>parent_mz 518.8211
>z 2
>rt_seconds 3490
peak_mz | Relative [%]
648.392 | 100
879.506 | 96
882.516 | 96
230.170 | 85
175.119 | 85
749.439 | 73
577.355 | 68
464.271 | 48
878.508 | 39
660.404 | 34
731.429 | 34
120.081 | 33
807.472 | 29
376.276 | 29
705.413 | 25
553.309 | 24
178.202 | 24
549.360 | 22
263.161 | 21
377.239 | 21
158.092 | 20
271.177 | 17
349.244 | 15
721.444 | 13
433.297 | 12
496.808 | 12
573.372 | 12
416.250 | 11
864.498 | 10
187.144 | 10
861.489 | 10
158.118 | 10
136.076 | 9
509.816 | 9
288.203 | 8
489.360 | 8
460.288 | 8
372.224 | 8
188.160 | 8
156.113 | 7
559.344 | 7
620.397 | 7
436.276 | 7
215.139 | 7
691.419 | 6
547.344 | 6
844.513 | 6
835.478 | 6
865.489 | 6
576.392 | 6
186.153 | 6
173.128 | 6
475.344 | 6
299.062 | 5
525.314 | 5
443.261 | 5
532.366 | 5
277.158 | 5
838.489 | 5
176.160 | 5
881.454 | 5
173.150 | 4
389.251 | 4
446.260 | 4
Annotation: imm. F = 120.081, y1-NH3 = 158.092, y1 = 175.119, internal TL-CO = 187.144, internal TL = 215.139, cleaved tag = 230.170, y2-NH3 = 271.177, y2 = 288.203, a1 = 349.244, y3-NH3 = 372.224, b1 = 377.239, y3 = 389.251, a2 = 436.276, y4-NH3 = 443.261, b2-H2O = 446.260, y4 = 460.288, b2 = 464.271, prec-H2O(2+) = 509.816, a3 = 549.360, b3-H2O = 559.344, y5 = 573.372, b3 = 577.355, a4 = 620.397, b4 = 648.392, y6 = 660.404, a5 = 721.444, b5-H2O = 731.429, b5 = 749.439, b6-H2O = 844.513
Ranked matches:
#1 [+229.1629]-FSIATLR [secure, 99%]
Calculated monoisotopic mass: 1035.6280 Da
Share of listed intensity explained: 58%
Order not fixed by the main ion series: none

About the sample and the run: Sample from Mus musculus. Conditions of this sample: run type: fraction series; material: liver; genotype: Hlcs floxed; time: 24 h fasted; tmt mix: eGFP-injected control and iCre-injected Hlcs liver knockout; fraction: 11. Proteins were digested with trypsin. Fragment spectra were generated by HCD and measured on Orbitrap Fusion Lumos.